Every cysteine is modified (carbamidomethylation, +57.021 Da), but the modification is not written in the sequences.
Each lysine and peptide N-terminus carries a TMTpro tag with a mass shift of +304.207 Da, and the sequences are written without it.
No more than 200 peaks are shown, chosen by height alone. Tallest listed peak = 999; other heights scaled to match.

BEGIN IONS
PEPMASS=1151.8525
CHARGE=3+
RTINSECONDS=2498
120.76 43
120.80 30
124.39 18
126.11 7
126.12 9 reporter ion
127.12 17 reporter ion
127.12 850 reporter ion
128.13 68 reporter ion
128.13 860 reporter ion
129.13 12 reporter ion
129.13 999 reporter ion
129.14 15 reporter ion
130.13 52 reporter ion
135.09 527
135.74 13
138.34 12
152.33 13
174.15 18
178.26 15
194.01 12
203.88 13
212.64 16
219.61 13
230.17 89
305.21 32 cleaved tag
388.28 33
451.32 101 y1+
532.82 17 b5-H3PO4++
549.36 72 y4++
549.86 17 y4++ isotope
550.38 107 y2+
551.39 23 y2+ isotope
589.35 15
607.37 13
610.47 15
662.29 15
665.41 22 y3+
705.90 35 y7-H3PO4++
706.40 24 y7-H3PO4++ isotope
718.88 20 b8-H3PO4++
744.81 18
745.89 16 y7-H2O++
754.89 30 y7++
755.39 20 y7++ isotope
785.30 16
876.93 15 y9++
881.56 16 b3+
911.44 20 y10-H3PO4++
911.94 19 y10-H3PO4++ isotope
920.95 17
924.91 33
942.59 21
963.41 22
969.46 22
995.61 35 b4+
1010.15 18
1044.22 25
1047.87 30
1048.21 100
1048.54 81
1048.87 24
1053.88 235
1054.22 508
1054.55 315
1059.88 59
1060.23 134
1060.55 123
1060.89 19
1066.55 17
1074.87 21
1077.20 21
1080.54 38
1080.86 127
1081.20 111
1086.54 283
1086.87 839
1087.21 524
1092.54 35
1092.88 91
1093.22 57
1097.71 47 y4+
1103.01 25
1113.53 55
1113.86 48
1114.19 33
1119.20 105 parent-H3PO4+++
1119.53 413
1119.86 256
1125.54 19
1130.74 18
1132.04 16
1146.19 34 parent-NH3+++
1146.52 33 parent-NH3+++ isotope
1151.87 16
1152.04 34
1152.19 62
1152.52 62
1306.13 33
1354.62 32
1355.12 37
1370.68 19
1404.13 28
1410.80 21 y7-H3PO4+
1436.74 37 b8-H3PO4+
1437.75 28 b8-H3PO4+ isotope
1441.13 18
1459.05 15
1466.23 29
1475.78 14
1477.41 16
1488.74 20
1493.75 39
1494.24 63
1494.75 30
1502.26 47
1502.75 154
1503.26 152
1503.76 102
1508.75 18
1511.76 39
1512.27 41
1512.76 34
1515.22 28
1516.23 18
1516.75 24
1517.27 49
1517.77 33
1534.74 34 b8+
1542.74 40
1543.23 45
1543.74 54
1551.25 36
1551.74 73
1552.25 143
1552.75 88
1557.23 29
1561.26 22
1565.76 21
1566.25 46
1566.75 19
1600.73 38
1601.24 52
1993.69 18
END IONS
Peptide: SGKNS(+79.97)QEDS(+79.97)EDS(+79.97)EDKDVK (prob. 0.90)
Modifications: phosphorylation on S5, phosphorylation on S9 and phosphorylation on S12; Chemical formula: C109[13C]28H228N27[15N]8O60P3; Error: -12.3 ppm; Species: Homo sapiens; Order not fixed by the main ion series: S1-K3, S5-D8, E10-D11, S12-D14

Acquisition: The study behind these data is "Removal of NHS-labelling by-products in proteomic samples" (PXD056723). Species in the dataset: Homo sapiens and Bos taurus. Experimental condition: strain: Expi293; material: cell line tryptic peptides; treatment: pooled quench conditions; extract: phosphopeptide enriched (Zr IMAC); pooled channels: Tris, hydroxylamine, methylamine quench. Proteolytic enzyme: trypsin. The instrument was Orbitrap Ascend, and the fragmentation method was HCD.